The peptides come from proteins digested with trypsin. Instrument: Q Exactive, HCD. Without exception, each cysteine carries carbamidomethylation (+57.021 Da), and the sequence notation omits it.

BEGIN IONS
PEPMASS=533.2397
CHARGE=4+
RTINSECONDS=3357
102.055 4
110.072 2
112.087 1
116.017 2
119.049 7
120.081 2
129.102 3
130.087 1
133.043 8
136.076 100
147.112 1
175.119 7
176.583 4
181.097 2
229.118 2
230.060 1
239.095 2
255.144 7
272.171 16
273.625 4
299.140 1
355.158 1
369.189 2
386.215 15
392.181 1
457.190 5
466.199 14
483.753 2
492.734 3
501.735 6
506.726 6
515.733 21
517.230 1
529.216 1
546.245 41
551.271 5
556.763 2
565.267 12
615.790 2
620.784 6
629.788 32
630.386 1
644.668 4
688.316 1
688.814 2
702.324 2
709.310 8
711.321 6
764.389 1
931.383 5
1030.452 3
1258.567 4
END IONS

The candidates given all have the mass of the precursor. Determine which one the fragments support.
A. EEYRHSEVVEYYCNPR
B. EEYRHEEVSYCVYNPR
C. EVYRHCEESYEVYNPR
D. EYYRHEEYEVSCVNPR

The answer is A.

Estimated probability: 0.99
Assigned peaks: 102.055 is a1; 110.072 is imm(H); 112.087 is imm(R-NH3); 133.043 is imm(C(cam)); 136.076 is imm(Y); 175.119 is y1; 229.118 is internal EV; 255.144 is y2-NH3; 272.171 is y2; 273.625 is y4++; 355.158 is y5++; 369.189 is y3-NH3; 386.215 is y3; 392.181 is internal VEY; 457.190 is b7-H2O++; 466.199 is b7++; 506.726 is b8-H2O++; 515.733 is b8++; 529.216 is y4-NH3; 546.245 is y4; 565.267 is b9++; 620.784 is b10-H2O++; 629.788 is b10++; 709.310 is y5; 711.321 is b11++; 931.383 is b7; 1030.452 is b8; 1258.567 is b10